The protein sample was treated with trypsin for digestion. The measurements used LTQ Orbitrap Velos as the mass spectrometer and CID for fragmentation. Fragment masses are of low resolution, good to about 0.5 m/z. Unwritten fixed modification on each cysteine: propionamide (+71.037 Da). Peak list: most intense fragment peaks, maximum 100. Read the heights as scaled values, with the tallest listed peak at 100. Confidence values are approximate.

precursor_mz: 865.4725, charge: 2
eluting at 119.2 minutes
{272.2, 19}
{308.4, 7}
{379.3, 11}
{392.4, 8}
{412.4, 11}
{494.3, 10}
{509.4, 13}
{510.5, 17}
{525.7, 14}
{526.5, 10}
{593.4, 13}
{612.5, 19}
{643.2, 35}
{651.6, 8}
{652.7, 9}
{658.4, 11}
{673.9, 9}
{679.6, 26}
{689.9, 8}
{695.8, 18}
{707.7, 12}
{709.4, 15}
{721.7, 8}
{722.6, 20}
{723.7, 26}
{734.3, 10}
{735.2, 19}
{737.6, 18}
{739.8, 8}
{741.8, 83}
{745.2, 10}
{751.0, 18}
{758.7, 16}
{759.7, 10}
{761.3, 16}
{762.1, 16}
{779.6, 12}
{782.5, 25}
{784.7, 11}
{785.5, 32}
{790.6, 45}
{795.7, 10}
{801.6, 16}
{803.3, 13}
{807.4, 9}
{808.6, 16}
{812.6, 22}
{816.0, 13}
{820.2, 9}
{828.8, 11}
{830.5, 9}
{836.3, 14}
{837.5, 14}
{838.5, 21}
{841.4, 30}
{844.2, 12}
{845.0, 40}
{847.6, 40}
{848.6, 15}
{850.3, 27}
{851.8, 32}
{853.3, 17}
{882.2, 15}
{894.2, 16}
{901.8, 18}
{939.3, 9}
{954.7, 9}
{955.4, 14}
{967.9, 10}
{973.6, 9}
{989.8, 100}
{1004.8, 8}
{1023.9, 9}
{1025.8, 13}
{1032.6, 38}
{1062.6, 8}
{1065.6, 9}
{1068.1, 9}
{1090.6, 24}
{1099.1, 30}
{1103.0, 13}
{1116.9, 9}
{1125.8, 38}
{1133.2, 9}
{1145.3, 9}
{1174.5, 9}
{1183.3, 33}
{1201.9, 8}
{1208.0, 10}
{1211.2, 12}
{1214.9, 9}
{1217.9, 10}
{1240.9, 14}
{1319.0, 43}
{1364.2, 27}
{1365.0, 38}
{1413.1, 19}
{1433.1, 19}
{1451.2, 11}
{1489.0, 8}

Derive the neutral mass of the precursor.
1728.930 Da, where the mass equals 2 times (m/z − 1.00728).

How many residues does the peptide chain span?
It has 17 residues.

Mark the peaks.
- 412.4: b5
- 593.4: y5
- 722.6: y6
- 723.7: b8-H2O
- 741.8: b8
- 779.6: y7
- 838.5: b9
- 989.8: y9
- 1103.0: y10
- 1217.9: y11
- 1319.0: y12
- 1364.2: b14
- 1433.1: b15-H2O
- 1451.2: b15
- 1489.0: y14

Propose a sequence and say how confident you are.
1. GIAAVTDIPLGEIISFN (prob. 98%)

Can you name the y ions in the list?
y5, y6, y7, y9, y10, y11, y12 and y14.

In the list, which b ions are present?
b5, b8, b9, b14 and b15.

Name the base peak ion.
The peak at m/z 989.8 comes from y9, that is, the last 9 residues (PLGEIISFN), charge 1+.

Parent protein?
Acid ceramidase (ASAH1, Q13510), residues 118 to 134.